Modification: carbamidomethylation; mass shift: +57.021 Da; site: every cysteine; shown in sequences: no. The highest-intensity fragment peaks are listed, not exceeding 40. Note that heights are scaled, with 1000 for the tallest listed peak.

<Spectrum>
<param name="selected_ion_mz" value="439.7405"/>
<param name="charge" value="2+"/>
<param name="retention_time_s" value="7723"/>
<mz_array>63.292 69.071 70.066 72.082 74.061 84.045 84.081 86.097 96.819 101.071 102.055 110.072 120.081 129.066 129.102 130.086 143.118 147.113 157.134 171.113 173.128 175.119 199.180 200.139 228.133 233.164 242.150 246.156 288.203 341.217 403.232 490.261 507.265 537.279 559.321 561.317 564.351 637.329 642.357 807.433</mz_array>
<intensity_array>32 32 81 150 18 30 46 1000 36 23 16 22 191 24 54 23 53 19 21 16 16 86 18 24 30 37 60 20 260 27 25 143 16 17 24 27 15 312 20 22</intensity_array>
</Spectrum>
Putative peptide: AGIFSDLR
How sure: 0.99
Matched intensity: 72%
Backbone bonds with an ion: 7 of 7
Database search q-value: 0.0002
Measured neutral mass: 877.466 Da
Residues whose order the peaks leave open: none
Ion assignments:
175.119 y1
288.203 y2
403.232 y3
490.261 y4
637.329 y5
807.433 y7
129.066 b2
242.150 b3
101.071 a2
143.118 int GI-CO
171.113 int GI
86.097 immonium L/I
120.081 immonium F

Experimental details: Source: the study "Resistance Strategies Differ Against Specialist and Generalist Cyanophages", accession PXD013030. Experimental condition: organism: Synechococcus; treatment: cyanophage infection. Proteolysis was carried out with trypsin. MS2 spectra: HCD, acquired on Q Exactive.